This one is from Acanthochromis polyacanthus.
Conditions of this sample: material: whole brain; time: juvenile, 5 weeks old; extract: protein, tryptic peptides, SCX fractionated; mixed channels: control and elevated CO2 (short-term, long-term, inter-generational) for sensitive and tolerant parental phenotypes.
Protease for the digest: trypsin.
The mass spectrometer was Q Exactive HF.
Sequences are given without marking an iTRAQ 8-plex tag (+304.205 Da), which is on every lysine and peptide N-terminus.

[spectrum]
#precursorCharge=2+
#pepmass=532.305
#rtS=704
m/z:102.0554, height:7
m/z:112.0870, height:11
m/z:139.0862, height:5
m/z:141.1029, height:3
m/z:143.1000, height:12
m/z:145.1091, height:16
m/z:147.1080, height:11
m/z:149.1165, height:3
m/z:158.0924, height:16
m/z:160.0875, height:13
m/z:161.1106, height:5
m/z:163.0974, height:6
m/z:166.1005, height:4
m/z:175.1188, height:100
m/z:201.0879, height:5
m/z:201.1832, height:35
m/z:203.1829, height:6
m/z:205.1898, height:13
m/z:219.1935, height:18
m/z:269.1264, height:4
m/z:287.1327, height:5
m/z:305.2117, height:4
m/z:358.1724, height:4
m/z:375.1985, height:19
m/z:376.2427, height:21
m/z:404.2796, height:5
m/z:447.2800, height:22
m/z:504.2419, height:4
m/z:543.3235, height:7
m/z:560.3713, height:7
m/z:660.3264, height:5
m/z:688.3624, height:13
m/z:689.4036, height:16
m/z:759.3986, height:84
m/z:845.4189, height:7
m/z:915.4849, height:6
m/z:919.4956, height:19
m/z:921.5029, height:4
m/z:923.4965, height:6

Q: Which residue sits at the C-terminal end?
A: R = arginine.

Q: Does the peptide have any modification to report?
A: No, none.

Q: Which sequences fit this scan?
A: AALEAER [almost certain]

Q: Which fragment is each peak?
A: 102.06 = Imm-E, 112.09 = Imm-R-NH3, 158.09 = y1-NH3, 175.12 = y1, 201.09 = internal-EA, 287.13 = y2-NH3, 305.21 = intact tag, 358.17 = y3-NH3, 375.20 = y3, 504.24 = y4, 560.37 = b3, 688.36 = y6

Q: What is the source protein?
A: Interferon-induced GTP-binding protein Mx (A0A3Q1GSW4), residues 250 to 256 (not unique: other genes encoding it, 1).

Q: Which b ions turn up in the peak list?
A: b3.